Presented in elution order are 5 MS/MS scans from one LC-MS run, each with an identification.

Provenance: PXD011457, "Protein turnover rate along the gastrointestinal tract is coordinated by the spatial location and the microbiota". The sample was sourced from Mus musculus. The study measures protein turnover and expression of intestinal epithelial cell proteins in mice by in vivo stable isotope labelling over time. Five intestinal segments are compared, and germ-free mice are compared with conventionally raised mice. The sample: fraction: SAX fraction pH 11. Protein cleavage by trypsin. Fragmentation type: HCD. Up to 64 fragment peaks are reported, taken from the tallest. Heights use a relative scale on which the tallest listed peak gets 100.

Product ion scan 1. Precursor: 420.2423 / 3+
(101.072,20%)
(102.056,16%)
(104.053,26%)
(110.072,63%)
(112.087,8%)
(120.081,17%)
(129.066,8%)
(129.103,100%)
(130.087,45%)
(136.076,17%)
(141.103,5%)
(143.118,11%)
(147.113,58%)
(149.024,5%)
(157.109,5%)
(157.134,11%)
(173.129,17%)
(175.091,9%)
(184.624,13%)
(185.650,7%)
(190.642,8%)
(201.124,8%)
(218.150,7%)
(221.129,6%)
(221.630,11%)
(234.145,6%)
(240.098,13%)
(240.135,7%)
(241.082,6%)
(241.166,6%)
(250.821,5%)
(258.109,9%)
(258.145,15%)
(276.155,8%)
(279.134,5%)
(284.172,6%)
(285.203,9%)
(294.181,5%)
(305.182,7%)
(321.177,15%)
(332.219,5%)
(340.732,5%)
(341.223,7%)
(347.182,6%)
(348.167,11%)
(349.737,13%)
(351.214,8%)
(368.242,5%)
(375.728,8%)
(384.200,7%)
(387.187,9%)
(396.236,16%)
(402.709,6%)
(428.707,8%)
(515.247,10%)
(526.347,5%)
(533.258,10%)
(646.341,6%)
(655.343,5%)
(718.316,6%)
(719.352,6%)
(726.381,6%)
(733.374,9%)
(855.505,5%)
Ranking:
* RKLQSLEQEK | 0.99
Mods: none
Species: Mus musculus
Neutral mass: 1257.705 Da
Assignments:
(101.072,20%) <immonium Q>
(102.056,16%) <immonium E>
(104.053,26%) <none>
(110.072,63%) <none>
(112.087,8%) <immonium R-NH3>
(120.081,17%) <none>
(129.066,8%) <none>
(129.103,100%) <y1-H2O>
(130.087,45%) <y1-NH3>
(136.076,17%) <none>
(141.103,5%) <none>
(143.118,11%) <none>
(147.113,58%) <y1>
(149.024,5%) <none>
(157.109,5%) <none>
(157.134,11%) <none>
(173.129,17%) <none>
(175.091,9%) <none>
(184.624,13%) <none>
(185.650,7%) <none>
(190.642,8%) <b3-H2O^2>
(201.124,8%) <none>
(218.150,7%) <none>
(221.129,6%) <none>
(221.630,11%) <none>
(234.145,6%) <none>
(240.098,13%) <none>
(240.135,7%) <none>
(241.082,6%) <none>
(241.166,6%) <none>
(250.821,5%) <none>
(258.109,9%) <none>
(258.145,15%) <y2-H2O>
(276.155,8%) <y2>
(279.134,5%) <none>
(284.172,6%) <none>
(285.203,9%) <b2>
(294.181,5%) <none>
(305.182,7%) <none>
(321.177,15%) <none>
(332.219,5%) <none>
(340.732,5%) <none>
(341.223,7%) <none>
(347.182,6%) <none>
(348.167,11%) <none>
(349.737,13%) <none>
(351.214,8%) <none>
(368.242,5%) <none>
(375.728,8%) <none>
(384.200,7%) <none>
(387.187,9%) <y3-NH3>
(396.236,16%) <none>
(402.709,6%) <none>
(428.707,8%) <none>
(515.247,10%) <y4-H2O>
(526.347,5%) <b4>
(533.258,10%) <y4>
(646.341,6%) <y5>
(655.343,5%) <none>
(718.316,6%) <none>
(719.352,6%) <none>
(726.381,6%) <none>
(733.374,9%) <y6>
(855.505,5%) <b7>

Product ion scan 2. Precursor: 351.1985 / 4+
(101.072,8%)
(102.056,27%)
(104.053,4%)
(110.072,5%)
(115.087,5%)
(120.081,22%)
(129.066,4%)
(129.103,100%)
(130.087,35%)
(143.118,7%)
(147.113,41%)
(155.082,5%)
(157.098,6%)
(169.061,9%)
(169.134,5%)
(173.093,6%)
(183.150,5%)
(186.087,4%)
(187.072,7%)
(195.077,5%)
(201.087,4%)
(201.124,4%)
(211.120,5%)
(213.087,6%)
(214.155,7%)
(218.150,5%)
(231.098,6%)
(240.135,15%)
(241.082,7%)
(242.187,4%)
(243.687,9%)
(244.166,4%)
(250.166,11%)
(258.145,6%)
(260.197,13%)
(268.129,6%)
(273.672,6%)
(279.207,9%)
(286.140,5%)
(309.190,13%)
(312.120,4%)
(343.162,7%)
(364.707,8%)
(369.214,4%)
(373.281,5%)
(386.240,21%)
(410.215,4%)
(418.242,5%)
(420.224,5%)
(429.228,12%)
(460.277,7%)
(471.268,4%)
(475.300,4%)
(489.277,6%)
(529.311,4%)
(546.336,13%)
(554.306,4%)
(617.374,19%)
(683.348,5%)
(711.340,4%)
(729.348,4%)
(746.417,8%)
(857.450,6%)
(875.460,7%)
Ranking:
* IKEGVEEAARTAK | 0.99
Mods: none
Species: Mus musculus
Neutral mass: 1400.765 Da
Assignments:
(101.072,8%) <none>
(102.056,27%) <immonium E>
(104.053,4%) <none>
(110.072,5%) <none>
(115.087,5%) <none>
(120.081,22%) <none>
(129.066,4%) <none>
(129.103,100%) <y1-H2O>
(130.087,35%) <y1-NH3>
(143.118,7%) <none>
(147.113,41%) <y1>
(155.082,5%) <none>
(157.098,6%) <none>
(169.061,9%) <none>
(169.134,5%) <none>
(173.093,6%) <none>
(183.150,5%) <none>
(186.087,4%) <none>
(187.072,7%) <none>
(195.077,5%) <none>
(201.087,4%) <none>
(201.124,4%) <y2-NH3>
(211.120,5%) <none>
(213.087,6%) <none>
(214.155,7%) <none>
(218.150,5%) <y2>
(231.098,6%) <none>
(240.135,15%) <none>
(241.082,7%) <none>
(242.187,4%) <b2>
(243.687,9%) <none>
(244.166,4%) <none>
(250.166,11%) <none>
(258.145,6%) <none>
(260.197,13%) <none>
(268.129,6%) <int EGV-H2O>
(273.672,6%) <y5^2>
(279.207,9%) <none>
(286.140,5%) <int EGV>
(309.190,13%) <y6^2>
(312.120,4%) <none>
(343.162,7%) <none>
(364.707,8%) <y7-H2O^2>
(369.214,4%) <none>
(373.281,5%) <none>
(386.240,21%) <none>
(410.215,4%) <none>
(418.242,5%) <none>
(420.224,5%) <none>
(429.228,12%) <y8-H2O^2>
(460.277,7%) <none>
(471.268,4%) <none>
(475.300,4%) <y4>
(489.277,6%) <none>
(529.311,4%) <y5-NH3>
(546.336,13%) <y5>
(554.306,4%) <none>
(617.374,19%) <y6>
(683.348,5%) <none>
(711.340,4%) <none>
(729.348,4%) <none>
(746.417,8%) <y7>
(857.450,6%) <y8-H2O>
(875.460,7%) <y8>

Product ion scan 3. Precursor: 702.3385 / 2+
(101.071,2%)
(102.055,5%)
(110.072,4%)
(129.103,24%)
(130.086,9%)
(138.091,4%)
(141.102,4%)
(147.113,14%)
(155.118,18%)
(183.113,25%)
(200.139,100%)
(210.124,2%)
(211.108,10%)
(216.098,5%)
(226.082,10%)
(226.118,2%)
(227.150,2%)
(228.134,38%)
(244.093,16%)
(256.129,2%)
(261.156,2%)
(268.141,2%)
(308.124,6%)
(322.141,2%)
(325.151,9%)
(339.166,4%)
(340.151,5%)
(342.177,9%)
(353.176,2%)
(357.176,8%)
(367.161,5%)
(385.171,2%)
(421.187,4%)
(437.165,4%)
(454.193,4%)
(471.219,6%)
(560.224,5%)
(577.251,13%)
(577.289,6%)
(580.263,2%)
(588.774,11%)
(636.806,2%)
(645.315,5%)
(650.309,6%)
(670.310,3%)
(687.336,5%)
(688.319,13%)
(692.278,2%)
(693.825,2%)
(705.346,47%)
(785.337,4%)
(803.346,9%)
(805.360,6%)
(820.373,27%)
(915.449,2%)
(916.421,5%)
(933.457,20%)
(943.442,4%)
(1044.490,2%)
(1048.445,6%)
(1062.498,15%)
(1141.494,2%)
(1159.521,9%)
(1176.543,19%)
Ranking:
* NLNELDQRC[+57.0215]NK | 0.99
Mods: carbamidomethylation on C9
Species: Mus musculus
Neutral mass: 1402.662 Da
Assignments:
(101.071,2%) <immonium Q>
(102.055,5%) <immonium E>
(110.072,4%) <none>
(129.103,24%) <y1-H2O>
(130.086,9%) <y1-NH3>
(138.091,4%) <none>
(141.102,4%) <none>
(147.113,14%) <y1>
(155.118,18%) <none>
(183.113,25%) <none>
(200.139,100%) <a2>
(210.124,2%) <b2-H2O>
(211.108,10%) <b2-NH3>
(216.098,5%) <int NE-CO>
(226.082,10%) <int NE-H2O>
(226.118,2%) <none>
(227.150,2%) <none>
(228.134,38%) <b2>
(244.093,16%) <int NE>
(256.129,2%) <none>
(261.156,2%) <y2>
(268.141,2%) <none>
(308.124,6%) <none>
(322.141,2%) <none>
(325.151,9%) <b3-NH3>
(339.166,4%) <int LNE-H2O>
(340.151,5%) <none>
(342.177,9%) <b3>
(353.176,2%) <y5^2>
(357.176,8%) <int LNE>
(367.161,5%) <none>
(385.171,2%) <none>
(421.187,4%) <y3>
(437.165,4%) <none>
(454.193,4%) <b4-NH3>
(471.219,6%) <b4>
(560.224,5%) <int DQRC[+57.0215]>
(577.251,13%) <none>
(577.289,6%) <y4>
(580.263,2%) <y9-NH3^2>
(588.774,11%) <y9^2>
(636.806,2%) <y10-NH3^2>
(645.315,5%) <y10^2>
(650.309,6%) <none>
(670.310,3%) <none>
(687.336,5%) <none>
(688.319,13%) <y5-NH3>
(692.278,2%) <none>
(693.825,2%) <precursor-NH3^2>
(705.346,47%) <y5>
(785.337,4%) <none>
(803.346,9%) <y6-NH3>
(805.360,6%) <none>
(820.373,27%) <y6>
(915.449,2%) <y7-H2O>
(916.421,5%) <none>
(933.457,20%) <y7>
(943.442,4%) <none>
(1044.490,2%) <y8-H2O>
(1048.445,6%) <none>
(1062.498,15%) <y8>
(1141.494,2%) <none>
(1159.521,9%) <y9-NH3>
(1176.543,19%) <y9>

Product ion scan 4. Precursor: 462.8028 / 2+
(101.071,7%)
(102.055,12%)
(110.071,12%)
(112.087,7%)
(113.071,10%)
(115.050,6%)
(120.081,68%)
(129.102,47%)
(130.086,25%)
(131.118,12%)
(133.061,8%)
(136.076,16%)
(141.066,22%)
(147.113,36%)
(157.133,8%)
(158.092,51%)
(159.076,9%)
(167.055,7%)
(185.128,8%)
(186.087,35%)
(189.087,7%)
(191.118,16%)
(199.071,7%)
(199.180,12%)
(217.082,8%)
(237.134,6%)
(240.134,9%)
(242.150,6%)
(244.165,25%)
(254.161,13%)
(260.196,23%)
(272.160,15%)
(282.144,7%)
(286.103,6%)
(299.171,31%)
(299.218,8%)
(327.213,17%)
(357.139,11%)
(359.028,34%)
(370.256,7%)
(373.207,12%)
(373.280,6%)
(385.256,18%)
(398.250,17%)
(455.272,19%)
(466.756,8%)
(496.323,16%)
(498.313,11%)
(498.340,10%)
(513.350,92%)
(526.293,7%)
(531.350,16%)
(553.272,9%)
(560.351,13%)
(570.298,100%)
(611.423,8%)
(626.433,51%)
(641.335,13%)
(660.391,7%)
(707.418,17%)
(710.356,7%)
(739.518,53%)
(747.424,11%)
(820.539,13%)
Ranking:
* NALIPRIK | 0.99
Mods: none
Species: Mus musculus
Neutral mass: 923.591 Da
Assignments:
(101.071,7%) <none>
(102.055,12%) <none>
(110.071,12%) <none>
(112.087,7%) <immonium R-NH3>
(113.071,10%) <none>
(115.050,6%) <none>
(120.081,68%) <none>
(129.102,47%) <y1-H2O>
(130.086,25%) <y1-NH3>
(131.118,12%) <none>
(133.061,8%) <none>
(136.076,16%) <none>
(141.066,22%) <none>
(147.113,36%) <y1>
(157.133,8%) <none>
(158.092,51%) <a2>
(159.076,9%) <none>
(167.055,7%) <none>
(185.128,8%) <none>
(186.087,35%) <b2>
(189.087,7%) <none>
(191.118,16%) <none>
(199.071,7%) <none>
(199.180,12%) <none>
(217.082,8%) <none>
(237.134,6%) <none>
(240.134,9%) <none>
(242.150,6%) <none>
(244.165,25%) <none>
(254.161,13%) <none>
(260.196,23%) <y2>
(272.160,15%) <none>
(282.144,7%) <b3-NH3>
(286.103,6%) <none>
(299.171,31%) <b3>
(299.218,8%) <none>
(327.213,17%) <none>
(357.139,11%) <none>
(359.028,34%) <none>
(370.256,7%) <none>
(373.207,12%) <none>
(373.280,6%) <none>
(385.256,18%) <none>
(398.250,17%) <none>
(455.272,19%) <none>
(466.756,8%) <none>
(496.323,16%) <y4-NH3>
(498.313,11%) <none>
(498.340,10%) <none>
(513.350,92%) <y4>
(526.293,7%) <none>
(531.350,16%) <none>
(553.272,9%) <none>
(560.351,13%) <none>
(570.298,100%) <none>
(611.423,8%) <none>
(626.433,51%) <y5>
(641.335,13%) <none>
(660.391,7%) <none>
(707.418,17%) <none>
(710.356,7%) <none>
(739.518,53%) <y6>
(747.424,11%) <none>
(820.539,13%) <none>

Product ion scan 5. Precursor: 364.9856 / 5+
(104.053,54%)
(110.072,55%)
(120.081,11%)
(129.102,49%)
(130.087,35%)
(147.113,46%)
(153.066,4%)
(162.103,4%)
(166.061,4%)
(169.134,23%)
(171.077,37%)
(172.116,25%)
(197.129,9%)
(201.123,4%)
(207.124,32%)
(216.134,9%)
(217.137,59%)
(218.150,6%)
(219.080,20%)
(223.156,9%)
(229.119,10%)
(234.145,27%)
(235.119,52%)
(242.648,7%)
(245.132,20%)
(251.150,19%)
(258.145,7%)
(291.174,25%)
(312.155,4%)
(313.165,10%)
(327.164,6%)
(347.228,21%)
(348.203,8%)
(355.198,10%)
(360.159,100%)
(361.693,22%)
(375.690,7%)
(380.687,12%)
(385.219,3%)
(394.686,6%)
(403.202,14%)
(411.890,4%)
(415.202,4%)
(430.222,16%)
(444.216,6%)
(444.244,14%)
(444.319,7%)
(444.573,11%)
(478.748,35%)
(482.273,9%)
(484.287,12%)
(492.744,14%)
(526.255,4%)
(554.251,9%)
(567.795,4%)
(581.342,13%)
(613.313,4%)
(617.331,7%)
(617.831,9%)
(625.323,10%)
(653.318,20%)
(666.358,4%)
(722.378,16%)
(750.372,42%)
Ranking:
* MIDMPVERMHPHLSK | 0.99
Mods: none
Species: Mus musculus
Neutral mass: 1819.892 Da
Assignments:
(104.053,54%) <immonium M>
(110.072,55%) <immonium H>
(120.081,11%) <none>
(129.102,49%) <y1-H2O>
(130.087,35%) <y1-NH3>
(147.113,46%) <y1>
(153.066,4%) <none>
(162.103,4%) <y4^3>
(166.061,4%) <none>
(169.134,23%) <int PV-CO>
(171.077,37%) <none>
(172.116,25%) <none>
(197.129,9%) <int PV>
(201.123,4%) <int LS>
(207.124,32%) <int HP-CO>
(216.134,9%) <y2-H2O>
(217.137,59%) <a2>
(218.150,6%) <none>
(219.080,20%) <none>
(223.156,9%) <int HL-CO>
(229.119,10%) <int ID>
(234.145,27%) <y2>
(235.119,52%) <int HP>
(242.648,7%) <y4^2>
(245.132,20%) <b2>
(251.150,19%) <int HL>
(258.145,7%) <none>
(291.174,25%) <y5^2>
(312.155,4%) <none>
(313.165,10%) <none>
(327.164,6%) <none>
(347.228,21%) <y3>
(348.203,8%) <int PHL>
(355.198,10%) <none>
(360.159,100%) <b3>
(361.693,22%) <none>
(375.690,7%) <none>
(380.687,12%) <none>
(385.219,3%) <int VER>
(394.686,6%) <none>
(403.202,14%) <none>
(411.890,4%) <y10^3>
(415.202,4%) <none>
(430.222,16%) <none>
(444.216,6%) <none>
(444.244,14%) <y11^3>
(444.319,7%) <none>
(444.573,11%) <none>
(478.748,35%) <none>
(482.273,9%) <int PVER>
(484.287,12%) <y4>
(492.744,14%) <none>
(526.255,4%) <none>
(554.251,9%) <int ERMH>
(567.795,4%) <y9^2>
(581.342,13%) <y5>
(613.313,4%) <int PVERM>
(617.331,7%) <y10^2>
(617.831,9%) <y10^2+i>
(625.323,10%) <none>
(653.318,20%) <none>
(666.358,4%) <none>
(722.378,16%) <y12-H2O^2>
(750.372,42%) <int PVERMH>